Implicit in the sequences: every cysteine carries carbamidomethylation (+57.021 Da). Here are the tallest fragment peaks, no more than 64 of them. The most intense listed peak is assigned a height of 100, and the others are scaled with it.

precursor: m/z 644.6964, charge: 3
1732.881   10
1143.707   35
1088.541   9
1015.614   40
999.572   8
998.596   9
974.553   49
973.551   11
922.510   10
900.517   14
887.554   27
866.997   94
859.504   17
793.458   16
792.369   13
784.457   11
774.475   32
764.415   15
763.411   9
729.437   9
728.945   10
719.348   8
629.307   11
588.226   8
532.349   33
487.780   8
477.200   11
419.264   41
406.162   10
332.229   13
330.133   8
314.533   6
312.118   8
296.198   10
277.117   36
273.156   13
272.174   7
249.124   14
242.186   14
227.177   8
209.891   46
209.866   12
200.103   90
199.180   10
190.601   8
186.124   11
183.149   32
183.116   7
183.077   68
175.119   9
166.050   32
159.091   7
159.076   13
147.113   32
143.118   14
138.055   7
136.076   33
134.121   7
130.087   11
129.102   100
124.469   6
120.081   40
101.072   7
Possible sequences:
#1 AQFEEAIKQLEIISGKK, 99%
Molecular formula: C87H146N22O27
Calculated monoisotopic mass: 1931.0728 Da
Mass error: -2.8 ppm
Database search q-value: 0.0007
Measured neutral mass: 1931.067 Da
Annotated peaks: [(147.11, "y1"), (332.23, "y3"), (419.26, "y4"), (532.35, "y5"), (774.48, "y7"), (887.55, "y8"), (1015.61, "y9"), (1143.71, "y10"), (728.95, "y13(2+)"), (793.46, "y14(2+)"), (867.00, "y15(2+)"), (200.10, "b2"), (129.10, "y1-H2O"), (130.09, "y1-NH3"), (998.60, "y9-NH3"), (784.46, "y14-H2O(2+)"), (922.51, "y16-NH3(2+)"), (183.08, "b2-NH3"), (588.23, "b5-NH3"), (186.12, "GK internal"), (199.18, "II-CO internal"), (227.18, "II internal"), (242.19, "IK internal"), (249.12, "FE-CO internal"), (273.16, "SGK internal"), (277.12, "FE internal"), (406.16, "FEE internal"), (477.20, "FEEA internal"), (101.07, "imm. Q"), (120.08, "imm. F")]

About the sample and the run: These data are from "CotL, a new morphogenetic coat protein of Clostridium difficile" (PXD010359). Sample species: Clostridioides difficile 630. The sample: strain: 630; material: spores; extract: total spore proteins, urea 8 M. Cleaved with trypsin. How were the spectra acquired? On Q Exactive HF, using HCD.